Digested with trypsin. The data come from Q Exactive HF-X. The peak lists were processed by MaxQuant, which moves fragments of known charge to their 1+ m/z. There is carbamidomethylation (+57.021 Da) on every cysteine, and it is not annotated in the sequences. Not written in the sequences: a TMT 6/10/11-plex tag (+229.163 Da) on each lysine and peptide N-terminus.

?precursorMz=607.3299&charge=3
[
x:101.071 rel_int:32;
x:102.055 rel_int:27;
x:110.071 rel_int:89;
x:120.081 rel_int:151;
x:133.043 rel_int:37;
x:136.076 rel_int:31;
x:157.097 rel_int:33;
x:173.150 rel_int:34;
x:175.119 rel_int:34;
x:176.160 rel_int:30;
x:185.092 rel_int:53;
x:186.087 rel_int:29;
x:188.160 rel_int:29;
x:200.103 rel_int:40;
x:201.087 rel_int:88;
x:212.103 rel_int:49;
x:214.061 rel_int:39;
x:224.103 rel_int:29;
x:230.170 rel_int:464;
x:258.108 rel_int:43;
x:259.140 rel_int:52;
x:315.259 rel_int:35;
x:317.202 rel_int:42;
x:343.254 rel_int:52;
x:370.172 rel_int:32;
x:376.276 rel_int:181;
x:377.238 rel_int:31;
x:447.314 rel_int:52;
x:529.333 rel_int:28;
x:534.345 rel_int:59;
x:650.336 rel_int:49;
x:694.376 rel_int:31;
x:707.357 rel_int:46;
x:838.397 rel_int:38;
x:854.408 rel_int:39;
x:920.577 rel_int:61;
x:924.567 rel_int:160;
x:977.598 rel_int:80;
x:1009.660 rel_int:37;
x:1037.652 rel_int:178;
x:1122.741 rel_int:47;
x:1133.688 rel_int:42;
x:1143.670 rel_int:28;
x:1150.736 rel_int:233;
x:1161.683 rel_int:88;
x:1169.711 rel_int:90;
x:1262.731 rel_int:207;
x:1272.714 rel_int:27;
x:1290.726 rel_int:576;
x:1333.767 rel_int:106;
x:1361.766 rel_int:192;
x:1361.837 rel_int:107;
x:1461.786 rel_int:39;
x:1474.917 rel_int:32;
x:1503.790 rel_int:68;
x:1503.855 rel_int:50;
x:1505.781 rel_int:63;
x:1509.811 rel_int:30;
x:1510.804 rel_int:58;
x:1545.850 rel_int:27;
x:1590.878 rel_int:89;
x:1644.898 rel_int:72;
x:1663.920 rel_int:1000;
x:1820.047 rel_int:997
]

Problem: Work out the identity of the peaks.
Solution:
mz,ion
1290.73,b7
230.17,whole tag
1262.73,a7
1361.77,b8
120.08,imm(F)
1333.77,a8
201.09,y2-17
1161.68,b6
977.60,b4
920.58,b3
258.11,y3-17
1133.69,a6
200.10,y2-18
370.17,internal-PSGQ
101.07,imm(Q)
377.24,b1
1143.67,b6-18
102.06,imm(E)
1545.85,b10
1272.71,b7-18

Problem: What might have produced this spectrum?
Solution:
1. FWKGPSEAPSGQA | confident, 99%